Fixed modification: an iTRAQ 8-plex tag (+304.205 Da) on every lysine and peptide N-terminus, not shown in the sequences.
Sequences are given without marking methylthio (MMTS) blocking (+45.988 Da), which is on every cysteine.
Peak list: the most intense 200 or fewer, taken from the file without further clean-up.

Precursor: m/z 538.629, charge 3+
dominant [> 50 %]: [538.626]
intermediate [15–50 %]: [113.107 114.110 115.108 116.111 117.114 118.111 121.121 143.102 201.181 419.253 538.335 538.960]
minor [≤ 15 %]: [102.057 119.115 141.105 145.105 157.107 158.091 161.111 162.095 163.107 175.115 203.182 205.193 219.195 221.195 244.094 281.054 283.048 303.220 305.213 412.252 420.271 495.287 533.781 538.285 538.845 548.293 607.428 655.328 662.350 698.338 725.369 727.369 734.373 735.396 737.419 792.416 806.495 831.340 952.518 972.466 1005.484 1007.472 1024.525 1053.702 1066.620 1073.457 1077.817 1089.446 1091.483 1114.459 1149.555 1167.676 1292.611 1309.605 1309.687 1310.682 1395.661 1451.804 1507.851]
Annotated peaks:
| m/z | ion |
|---|---|
| 607.428 | y2 +KR |
| 412.252 | y4^2 +SE |
| 952.518 | y5 +E |
| 419.253 | b1 +N |
| 548.293 | b2 +E |
| 662.350 | b3 +N |
| 1007.472 | b6 +ESE |
| 158.091 | y1-17 |
| 102.057 | E immonium |
| 305.213 | cleaved tag |
| 113.107 | reporter |
| 114.110 | reporter |
| 115.108 | reporter |
| 116.111 | reporter |
| 117.114 | reporter |
| 118.111 | reporter |
| 119.115 | reporter |
| 121.121 | reporter |
Candidate peptides:
1. NENESEKR, probability 0.95
PTMs: only the fixed ones | Elemental formula: C52[13C]14H112N20[15N]2O24 | Intensity explained: 39% | Bonds covered: 5 of 7 | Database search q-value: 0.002 | Observed mass: 1612.865 Da | Order not fixed by the main ion series: S5-E6, K7-R8

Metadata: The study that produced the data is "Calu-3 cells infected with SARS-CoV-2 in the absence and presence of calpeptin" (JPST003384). The material is from Homo sapiens. The sample: strain: Calu-3; material: cells. Cleaved with trypsin. Spectra from TripleTOF 5600.